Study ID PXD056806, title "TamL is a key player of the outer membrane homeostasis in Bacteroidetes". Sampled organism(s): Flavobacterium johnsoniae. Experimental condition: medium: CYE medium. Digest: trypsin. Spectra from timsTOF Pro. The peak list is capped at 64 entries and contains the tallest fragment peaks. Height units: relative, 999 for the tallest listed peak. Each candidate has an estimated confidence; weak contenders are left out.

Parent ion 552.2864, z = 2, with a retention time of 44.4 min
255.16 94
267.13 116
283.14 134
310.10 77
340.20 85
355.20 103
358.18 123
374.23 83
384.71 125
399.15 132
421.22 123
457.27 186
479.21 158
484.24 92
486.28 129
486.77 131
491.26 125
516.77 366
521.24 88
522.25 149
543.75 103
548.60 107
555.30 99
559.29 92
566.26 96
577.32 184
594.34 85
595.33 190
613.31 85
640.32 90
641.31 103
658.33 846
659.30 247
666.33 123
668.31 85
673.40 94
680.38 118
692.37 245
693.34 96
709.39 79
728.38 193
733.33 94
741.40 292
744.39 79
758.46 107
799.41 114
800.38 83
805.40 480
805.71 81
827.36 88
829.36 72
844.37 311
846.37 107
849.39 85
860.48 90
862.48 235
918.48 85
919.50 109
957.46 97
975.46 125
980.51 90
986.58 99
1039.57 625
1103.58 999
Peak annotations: y3 = 374.23, y5 = 658.33, y6 = 805.40, y7 = 918.48, y8^2 = 516.77, b7 = 844.37, b8 = 957.46, y4-CH4SO = 457.27, y5-NH3 = 641.31, y6-CH4SO = 741.40, b5-NH3 = 566.26, b5-H2O^2 = 283.14, b6-CH4SO = 666.33, b7-NH3 = 827.36
Match: ANLFHM(ox)NLK (98%)
Molecular formula: C49H78N14O13S | Error: -1.0 ppm | Bonds covered: 7 of 8 | Residues the ladder does not order: H5-M6